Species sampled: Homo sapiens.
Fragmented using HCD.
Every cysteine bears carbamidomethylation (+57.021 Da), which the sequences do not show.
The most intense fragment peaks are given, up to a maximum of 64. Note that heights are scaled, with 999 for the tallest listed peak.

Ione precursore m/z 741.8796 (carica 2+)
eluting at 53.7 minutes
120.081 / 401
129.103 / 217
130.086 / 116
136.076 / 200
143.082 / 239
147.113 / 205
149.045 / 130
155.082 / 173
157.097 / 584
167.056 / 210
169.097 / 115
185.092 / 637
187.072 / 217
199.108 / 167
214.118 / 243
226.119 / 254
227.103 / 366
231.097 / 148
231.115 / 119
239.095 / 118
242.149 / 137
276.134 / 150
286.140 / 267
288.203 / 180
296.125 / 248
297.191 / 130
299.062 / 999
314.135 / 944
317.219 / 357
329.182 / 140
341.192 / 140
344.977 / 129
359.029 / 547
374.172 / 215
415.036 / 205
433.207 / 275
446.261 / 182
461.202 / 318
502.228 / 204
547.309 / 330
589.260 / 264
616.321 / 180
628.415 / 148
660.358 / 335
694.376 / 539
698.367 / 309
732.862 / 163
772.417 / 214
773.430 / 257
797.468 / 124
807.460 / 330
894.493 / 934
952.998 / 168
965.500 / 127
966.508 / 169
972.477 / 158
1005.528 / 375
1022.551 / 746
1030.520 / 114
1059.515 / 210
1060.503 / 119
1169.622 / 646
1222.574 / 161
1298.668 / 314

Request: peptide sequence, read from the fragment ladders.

Since the precursor at m/z 741.8796 has charge 2+, its neutral mass is 1481.745 Da.

Series: y; read from: C-terminus; start: water plus a proton (19.018):
y1 147.113: +128.095 = K
y3 317.219: +170.106 = possibly A + V, or G + L/I (order not shown)
y4 446.261: +129.042 = E
y5 547.309: +101.048 = T
y6 694.376: +147.067 = F
y7 807.460: +113.084 = L/I
y8 894.493: +87.033 = S
y9 1022.551: +128.058 = Q
y10 1169.622: +147.071 = F
y11 1298.668: +129.046 = E
How far from the last y ion to MH+? 184.08 = possibly P + S (order not shown)

b-ion series, N-terminus onward, starting at 1.007 (a proton):
b2 185.092: +184.085 = possibly P + S (order not shown)
b3 314.135: +129.043 = E
b4 461.202: +147.067 = F
b5 589.260: +128.058 = Q

Result: (184.085 Da)EFQSLFTE(170.106 Da)K, incomplete where a mass is shown. Read L as L or I.

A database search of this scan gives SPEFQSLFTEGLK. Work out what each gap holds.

184.085 = SP (calculated 184.085)
170.106 = GL (calculated 170.106)
Its calculated mass is 1481.740 Da, and the precursor gives 1481.745.

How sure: 99%
Assignments: 314.135 = b_3, 894.493 = y_8, 1022.551 = y_9, 1169.622 = y_10, 185.092 = b_2, 157.097 = a_2, 694.376 = y_6, 120.081 = imm(F), 1005.528 = y_9-NH3, 227.103 = int. PE, 317.219 = y_3, 547.309 = y_5, 807.460 = y_7, 461.202 = b_4, 1298.668 = y_11, 698.367 = y_12++, 433.207 = a_4, 286.140 = a_3, 589.260 = b_5, 296.125 = b_3-H2O, 187.072 = int. EG, 129.103 = y_1-H2O, 374.172 = int. PEF, 147.113 = y_1, 502.228 = int. PEFQ, 446.261 = y_4, 199.108 = int. PE-CO, 276.134 = int. FQ, 231.097 = int. TE, 329.182 = int. QSL, 130.086 = y_1-NH3